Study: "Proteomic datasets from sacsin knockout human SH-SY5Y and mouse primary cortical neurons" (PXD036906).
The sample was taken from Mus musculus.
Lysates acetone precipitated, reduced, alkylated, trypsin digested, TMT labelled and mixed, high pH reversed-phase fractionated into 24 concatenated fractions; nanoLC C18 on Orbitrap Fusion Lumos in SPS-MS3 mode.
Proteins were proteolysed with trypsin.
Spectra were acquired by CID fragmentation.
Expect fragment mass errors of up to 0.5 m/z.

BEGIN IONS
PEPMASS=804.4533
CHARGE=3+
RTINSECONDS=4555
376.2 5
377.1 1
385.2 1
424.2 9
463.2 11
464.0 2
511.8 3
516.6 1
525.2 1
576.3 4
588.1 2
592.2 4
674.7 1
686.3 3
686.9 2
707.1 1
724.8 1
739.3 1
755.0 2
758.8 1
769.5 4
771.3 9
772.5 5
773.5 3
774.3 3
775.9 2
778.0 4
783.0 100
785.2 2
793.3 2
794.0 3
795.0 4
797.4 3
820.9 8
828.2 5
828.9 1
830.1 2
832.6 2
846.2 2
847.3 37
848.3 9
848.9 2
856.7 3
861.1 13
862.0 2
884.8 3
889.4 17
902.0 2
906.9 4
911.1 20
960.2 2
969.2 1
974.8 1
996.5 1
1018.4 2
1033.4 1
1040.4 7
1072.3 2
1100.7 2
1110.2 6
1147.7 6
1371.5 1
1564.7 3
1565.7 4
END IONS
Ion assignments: 376.2: y1; 463.2: y2; 592.2: y3; 847.3: y6; 424.2: y6^2+; 686.3: y11^2+; 820.9: y14^2+; 771.3: b5; 1040.4: b8; 1564.7: b13; 783.0: b13^2+; 377.1: y1 13C; 848.3: y6 13C; 1565.7: b13 13C
Proposed peptide: [TMT6plex]-SVIEIPTAPVDNVPSAESK[TMT6plex] - 0.99
PTMs: a TMT 6/10/11-plex tag on the N-terminus and a TMT 6/10/11-plex tag on K19
Calculated mass: 2410.3361 Da
Mass error: +0.8 ppm
Bonds covered: 6 of 18
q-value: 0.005
Protein: Ankyrin-2 (Ank2, Q8C8R3)
Species: Mus musculus
Precursor neutral mass: 2410.338 Da